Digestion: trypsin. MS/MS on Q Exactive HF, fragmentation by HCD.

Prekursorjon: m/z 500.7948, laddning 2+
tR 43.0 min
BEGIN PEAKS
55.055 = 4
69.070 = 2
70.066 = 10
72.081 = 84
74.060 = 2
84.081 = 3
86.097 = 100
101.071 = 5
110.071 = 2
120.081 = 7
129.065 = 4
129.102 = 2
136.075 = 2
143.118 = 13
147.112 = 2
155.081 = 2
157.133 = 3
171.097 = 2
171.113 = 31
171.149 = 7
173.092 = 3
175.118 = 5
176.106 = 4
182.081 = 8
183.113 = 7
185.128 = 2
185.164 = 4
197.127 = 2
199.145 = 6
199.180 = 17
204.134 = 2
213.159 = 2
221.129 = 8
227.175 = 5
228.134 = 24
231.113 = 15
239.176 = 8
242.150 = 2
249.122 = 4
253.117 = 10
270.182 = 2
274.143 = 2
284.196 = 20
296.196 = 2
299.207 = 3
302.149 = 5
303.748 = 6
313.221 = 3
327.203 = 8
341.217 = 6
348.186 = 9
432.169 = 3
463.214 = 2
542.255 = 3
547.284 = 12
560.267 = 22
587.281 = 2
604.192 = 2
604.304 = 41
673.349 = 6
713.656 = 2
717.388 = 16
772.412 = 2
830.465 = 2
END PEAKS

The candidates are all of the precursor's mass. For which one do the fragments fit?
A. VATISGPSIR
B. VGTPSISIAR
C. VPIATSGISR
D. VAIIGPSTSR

(D)

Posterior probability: 0.99
Annotated peaks:
86.097 → immonium L/I
72.081 → immonium V
604.304 → y6
171.113 → b2
284.196 → b3
199.180 → II-CO internal
717.388 → y7
143.118 → a2
547.284 → y5
70.066 → immonium P
227.175 → II internal
175.118 → y1
157.133 → AI-CO internal
830.465 → y8
185.128 → AI internal
587.281 → y6-NH3
274.143 → y5++
155.081 → GP internal
74.060 → immonium T